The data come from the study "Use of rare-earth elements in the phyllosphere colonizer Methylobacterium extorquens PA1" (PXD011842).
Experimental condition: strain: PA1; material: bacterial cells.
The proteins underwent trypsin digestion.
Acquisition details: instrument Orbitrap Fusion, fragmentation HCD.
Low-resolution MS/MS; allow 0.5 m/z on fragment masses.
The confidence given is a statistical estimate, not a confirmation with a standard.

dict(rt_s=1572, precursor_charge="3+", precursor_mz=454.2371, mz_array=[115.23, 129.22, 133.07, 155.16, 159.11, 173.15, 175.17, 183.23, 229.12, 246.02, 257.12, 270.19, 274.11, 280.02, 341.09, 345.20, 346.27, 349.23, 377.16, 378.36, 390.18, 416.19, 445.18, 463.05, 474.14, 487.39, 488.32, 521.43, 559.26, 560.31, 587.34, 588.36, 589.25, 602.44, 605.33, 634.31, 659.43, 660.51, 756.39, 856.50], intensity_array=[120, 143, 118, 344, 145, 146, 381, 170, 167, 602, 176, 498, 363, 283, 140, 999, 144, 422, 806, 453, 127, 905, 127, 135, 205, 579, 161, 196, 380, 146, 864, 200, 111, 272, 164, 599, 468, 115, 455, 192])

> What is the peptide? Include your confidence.
1) EAGHPLPGDAAAVR - 99%

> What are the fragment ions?
a2 or y3++ 173.15 | y1 175.17 | b2-H2O 183.23 | y2-NH3 257.12 | y2 274.11 | y3 345.20 | b4-H2O 377.16 | y4 416.19 | b5-H2O 474.14 | y5 487.39 | y5 isotope 488.32 | b6-H2O 587.34 | b6-H2O isotope 588.36 | y6 602.44 | b6 605.33 | y7 659.43 | y7 isotope 660.51 | y8 756.39 | b9-H2O 856.50

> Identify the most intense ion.
Ion y3 is the peak at m/z 345.20: the last 3 residues (AVR), charge 1+.

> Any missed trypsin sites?
None.

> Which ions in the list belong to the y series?
y1, y2, y3, y4, y5, y6, y7 and y8.